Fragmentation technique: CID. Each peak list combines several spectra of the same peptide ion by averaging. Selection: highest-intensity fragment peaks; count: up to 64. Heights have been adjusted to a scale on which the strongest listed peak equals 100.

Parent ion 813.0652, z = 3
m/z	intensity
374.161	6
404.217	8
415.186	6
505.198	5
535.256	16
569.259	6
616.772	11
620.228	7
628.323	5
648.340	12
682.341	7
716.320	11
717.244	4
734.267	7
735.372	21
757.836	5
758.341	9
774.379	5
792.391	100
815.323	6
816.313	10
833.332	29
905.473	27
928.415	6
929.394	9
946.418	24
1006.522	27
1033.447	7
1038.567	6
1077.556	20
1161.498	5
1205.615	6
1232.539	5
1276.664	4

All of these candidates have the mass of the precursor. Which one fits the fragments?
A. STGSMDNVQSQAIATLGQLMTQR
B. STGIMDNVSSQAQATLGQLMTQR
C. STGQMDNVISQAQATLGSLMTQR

C
The counts of b and y ions that match are 3 for A, 3 for B and 18 for C.

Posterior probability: 99%
Assigned peaks:
792.39 → y7
833.33 → b8
1006.52 → y9
905.47 → y8
946.42 → b9
735.37 → y6
1077.56 → y10
535.26 → y4
648.34 → y5
816.31 → b8-NH3
929.39 → b9-NH3
404.22 → y3
734.27 → b7
620.23 → b6
1033.45 → b10
1205.62 → y11
415.19 → SQAQ internal
815.32 → b8-H2O
928.42 → b9-H2O
374.16 → b4
505.20 → b5
1232.54 → b12
1161.50 → b11
774.38 → y7-H2O
717.24 → b7-NH3